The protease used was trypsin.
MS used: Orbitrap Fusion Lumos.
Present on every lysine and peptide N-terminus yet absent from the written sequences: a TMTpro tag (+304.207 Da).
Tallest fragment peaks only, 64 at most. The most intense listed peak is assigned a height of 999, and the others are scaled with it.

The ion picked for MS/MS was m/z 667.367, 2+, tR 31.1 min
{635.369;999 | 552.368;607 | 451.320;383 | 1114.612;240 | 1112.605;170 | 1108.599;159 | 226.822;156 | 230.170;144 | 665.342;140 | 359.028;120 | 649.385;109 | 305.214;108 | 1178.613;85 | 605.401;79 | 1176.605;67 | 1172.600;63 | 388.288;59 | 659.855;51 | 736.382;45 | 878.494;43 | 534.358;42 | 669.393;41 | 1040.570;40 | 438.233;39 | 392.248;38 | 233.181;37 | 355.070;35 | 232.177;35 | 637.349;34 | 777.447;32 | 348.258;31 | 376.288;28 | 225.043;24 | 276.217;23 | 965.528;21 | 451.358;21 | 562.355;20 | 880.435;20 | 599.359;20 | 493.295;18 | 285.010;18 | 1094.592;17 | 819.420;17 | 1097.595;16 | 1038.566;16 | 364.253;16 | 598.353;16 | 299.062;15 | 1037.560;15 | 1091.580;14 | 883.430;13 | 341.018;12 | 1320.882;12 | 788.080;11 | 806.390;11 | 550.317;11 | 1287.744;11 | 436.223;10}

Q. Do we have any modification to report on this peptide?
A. Yes, it is modified: oxidation on M6.

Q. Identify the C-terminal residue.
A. It is lysine (K).

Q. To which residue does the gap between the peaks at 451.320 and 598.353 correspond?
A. It works out to 147.033, which fits methionine (M) with oxidation (residue mass 147.035).

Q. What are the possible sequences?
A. STGDAM(+15.99)K, almost certain, 99%

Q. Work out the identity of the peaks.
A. 451.320: y1; 598.353: y2; 669.393: y3; 392.248: b1; 493.295: b2; 550.317: b3; 665.342: b4; 736.382: b5; 534.358: y2-CH4SO; 777.447: y5-CH4SO; 878.494: y6-CH4SO; 819.420: b6-CH4SO; 364.253: a1; 637.349: a4; 635.369: prec-CH4SO^2+; 305.214: whole tag